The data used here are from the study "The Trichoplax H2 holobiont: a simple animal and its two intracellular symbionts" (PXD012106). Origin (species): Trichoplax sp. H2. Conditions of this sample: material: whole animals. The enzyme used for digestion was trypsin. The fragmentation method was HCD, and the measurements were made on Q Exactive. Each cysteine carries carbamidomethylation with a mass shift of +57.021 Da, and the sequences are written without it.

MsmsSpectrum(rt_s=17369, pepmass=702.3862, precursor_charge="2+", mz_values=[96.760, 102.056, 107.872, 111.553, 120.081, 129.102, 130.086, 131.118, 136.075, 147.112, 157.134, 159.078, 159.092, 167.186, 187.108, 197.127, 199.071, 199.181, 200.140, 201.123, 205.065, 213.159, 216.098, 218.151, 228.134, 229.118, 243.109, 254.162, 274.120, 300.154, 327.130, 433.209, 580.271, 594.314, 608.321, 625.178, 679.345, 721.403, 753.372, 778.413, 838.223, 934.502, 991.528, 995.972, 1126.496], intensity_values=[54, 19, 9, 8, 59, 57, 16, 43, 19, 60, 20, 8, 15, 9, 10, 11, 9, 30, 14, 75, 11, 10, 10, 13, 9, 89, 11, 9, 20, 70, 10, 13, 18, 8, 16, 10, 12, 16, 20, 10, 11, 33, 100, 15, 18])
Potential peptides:
1. DLAIGNVLNVYGR | 99%
Precursor error: +0.7 ppm; Explained intensity: 38%; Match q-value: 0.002; Protein match: EF-hand domain-containing family member C2 (TRIADDRAFT_56103, B3RTZ8); Protein positions: 336-348
Labelled peaks:
m/z 136.075: imm. Y
m/z 201.123: a2+
m/z 229.118: b2+
m/z 300.154: b3+
m/z 608.321: y5+
m/z 721.403: y6+
m/z 934.502: y8+
m/z 991.528: y9+